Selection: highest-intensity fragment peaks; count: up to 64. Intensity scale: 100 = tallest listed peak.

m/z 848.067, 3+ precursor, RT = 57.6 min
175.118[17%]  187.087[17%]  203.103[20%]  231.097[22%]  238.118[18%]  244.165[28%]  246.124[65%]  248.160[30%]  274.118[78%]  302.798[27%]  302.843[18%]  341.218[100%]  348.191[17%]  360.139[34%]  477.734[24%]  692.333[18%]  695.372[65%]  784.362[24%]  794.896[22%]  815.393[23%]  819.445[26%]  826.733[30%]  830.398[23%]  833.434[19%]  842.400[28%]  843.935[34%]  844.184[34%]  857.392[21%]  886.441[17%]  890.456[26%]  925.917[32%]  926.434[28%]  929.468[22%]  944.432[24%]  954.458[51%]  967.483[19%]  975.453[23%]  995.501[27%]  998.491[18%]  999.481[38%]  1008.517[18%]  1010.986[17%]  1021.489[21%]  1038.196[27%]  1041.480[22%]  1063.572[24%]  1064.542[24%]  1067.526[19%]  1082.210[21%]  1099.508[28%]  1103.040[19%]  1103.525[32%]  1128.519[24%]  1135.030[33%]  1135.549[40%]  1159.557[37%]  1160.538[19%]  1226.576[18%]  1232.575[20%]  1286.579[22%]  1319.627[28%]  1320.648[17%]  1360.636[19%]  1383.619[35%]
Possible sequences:
1. SWASLFHDSKPSASSPM[Oxidation]AYVETK | 99%
PTMs: oxidation on M17; Intensity explained: 43%; Protein match: Ubiquitin carboxyl-terminal hydrolase 10 (Usp10, P52479); Taxon: Mus musculus; Neutral mass: 2541.179 Da; Order taken from the database: S1-W2, S4-L5, H7-D8, S9-K10, S12-A13, M17-E21, T22-K23
Identified fragments: a2 (246.124) | y2 (248.160) | b2 (274.118) | internal SLF (348.191) | y8 2+ (477.734) | b6 (692.333) | precursor-CH4SO 3+ (826.733) | precursor-NH3 3+ (842.400) | y7 (857.392) | y8-CH4SO (890.456) | y17 2+ (925.917) | b8-H2O (926.434) | b8 (944.432) | y8 (954.458) | y18 2+ (999.481) | y9 (1041.480) | y20 2+ (1099.508) | y21-CH4SO 2+ (1103.040) | y10 (1128.519) | y21 2+ (1135.030) | y11-CH4SO (1135.549) | b10 (1159.557) | y12 (1286.579) | y13 (1383.619)

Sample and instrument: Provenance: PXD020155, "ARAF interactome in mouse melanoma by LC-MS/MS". Origin (species): Mus musculus. The sample: strain: NRAS-mutated mouse melanoma cells; material: cultured melanoma cells; medium: HAM F-12 with 10% fetal bovine serum; extract: anti-ARAF immunoprecipitation, on-bead tryptic digest. Enzymatic digestion was performed using trypsin. Peptides were fragmented with HCD and the spectra were recorded on Q Exactive HF-X.